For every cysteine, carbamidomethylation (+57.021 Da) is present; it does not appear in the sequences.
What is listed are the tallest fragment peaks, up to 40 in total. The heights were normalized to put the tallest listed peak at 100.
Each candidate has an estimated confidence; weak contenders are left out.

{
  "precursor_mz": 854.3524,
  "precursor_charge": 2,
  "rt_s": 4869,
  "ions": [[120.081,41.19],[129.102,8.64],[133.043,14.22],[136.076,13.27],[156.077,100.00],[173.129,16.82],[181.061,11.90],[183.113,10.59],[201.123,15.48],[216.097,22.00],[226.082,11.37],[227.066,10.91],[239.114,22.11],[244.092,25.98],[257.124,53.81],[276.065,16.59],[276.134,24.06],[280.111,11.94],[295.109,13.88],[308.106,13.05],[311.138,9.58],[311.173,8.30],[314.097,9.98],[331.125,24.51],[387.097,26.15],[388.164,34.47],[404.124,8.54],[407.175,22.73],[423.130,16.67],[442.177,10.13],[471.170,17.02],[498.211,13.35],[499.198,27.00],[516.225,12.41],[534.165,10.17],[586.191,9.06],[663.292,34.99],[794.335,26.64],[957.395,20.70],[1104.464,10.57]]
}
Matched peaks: 156.077 = y1 +H | 257.124 = y2 +T | 388.164 = y3 +M | 516.225 = y4 +Q | 663.292 = y5 +F | 794.335 = y6 +M | 957.395 = y7 +Y | 1104.464 = y8 +F | 201.123 = b2 +LS | 239.114 = y2-H2O | 498.211 = y4-H2O | 499.198 = y4-NH3 | 183.113 = b2-H2O | 311.173 = b3-H2O | 173.129 = a2 | 216.097 = internal SQ | 244.092 = internal QD | 276.065 = internal DC | 276.134 = internal FQ | 280.111 = internal CF-CO | 295.109 = internal YM | 308.106 = internal CF | 311.138 = internal FY | 331.125 = internal SQD | 404.124 = internal QDC | 407.175 = internal MFQ | 423.130 = internal DCF | 442.177 = internal FYM | 471.170 = internal CFY | 120.081 = Imm-F | 133.043 = Imm-C(cam) | 136.076 = Imm-Y
Call: LSQDCFYMFQMTH, probability 0.99
Formula: C75H106N18O22S3
Intensity explained: 88%
Species: Mus musculus
Specificity: one end was not made by the enzyme
Order not shown by the fragments: L1-S2, Q3-C5

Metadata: Sample organism: Mus musculus. The sample: material: prostate; treatment: untreated; time: 8 weeks. Digestion: trypsin. Instrument: Q Exactive, HCD.